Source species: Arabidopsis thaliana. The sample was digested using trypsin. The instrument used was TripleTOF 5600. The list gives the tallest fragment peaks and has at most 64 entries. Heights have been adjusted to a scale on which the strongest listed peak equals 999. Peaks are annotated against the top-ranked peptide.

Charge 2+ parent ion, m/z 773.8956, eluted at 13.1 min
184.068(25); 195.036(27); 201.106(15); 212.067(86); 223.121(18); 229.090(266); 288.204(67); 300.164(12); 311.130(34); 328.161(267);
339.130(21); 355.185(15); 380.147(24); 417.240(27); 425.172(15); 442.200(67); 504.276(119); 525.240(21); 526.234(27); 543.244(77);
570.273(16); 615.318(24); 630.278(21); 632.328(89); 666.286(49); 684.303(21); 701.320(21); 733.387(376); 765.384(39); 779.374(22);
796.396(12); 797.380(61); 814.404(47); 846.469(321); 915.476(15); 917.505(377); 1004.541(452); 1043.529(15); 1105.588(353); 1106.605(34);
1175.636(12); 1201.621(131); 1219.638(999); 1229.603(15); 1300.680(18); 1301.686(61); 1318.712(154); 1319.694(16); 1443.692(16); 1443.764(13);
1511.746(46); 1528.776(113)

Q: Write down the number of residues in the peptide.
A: It contains 14 residues.

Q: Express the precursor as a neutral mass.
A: Multiplying (m/z − 1.00728) by 2 gives a neutral mass of 1545.777 Da.

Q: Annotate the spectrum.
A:
y(2): 288.204
y(3): 417.240
y(4): 504.276
y(5): 632.328
y(6): 733.387
y(7): 846.469
y(8): 917.505
y(9): 1004.541
y(10): 1105.588
y(11): 1219.638
y(12): 1318.712
b(2): 229.090
b(3): 328.161
b(4): 442.200
b(5): 543.244
b(6): 630.278
b(7): 701.320
b(8): 814.404
b(10): 1043.529
y(5)-NH3: 615.318
y(11)-H2O: 1201.621
y(12)-H2O: 1300.680
y(12)-NH3: 1301.686
b(2)-NH3: 212.067
b(3)-NH3: 311.130
b(4)-NH3: 425.172
b(5)-H2O: 525.240
b(5)-NH3: 526.234
b(7)-NH3: 684.303
b(8)-H2O: 796.396
b(8)-NH3: 797.380
a(3): 300.164
precursor-NH3++: 765.384

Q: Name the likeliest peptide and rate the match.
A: NNVNTSALTQSEIR
How sure: almost certain

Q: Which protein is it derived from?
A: Pre-mRNA-processing-splicing factor 8A (PRP8A, Q9SSD2), residues 2019 to 2032 (not unique: other genes encoding it, 5).

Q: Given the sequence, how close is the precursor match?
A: From the calculated m/z, 773.8946, an error of +1.3 ppm follows.

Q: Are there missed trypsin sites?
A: Zero missed sites.

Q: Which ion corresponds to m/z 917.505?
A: At m/z 917.505 the ion is y(8), which denotes the last 8 residues (ALTQSEIR), charge 1+.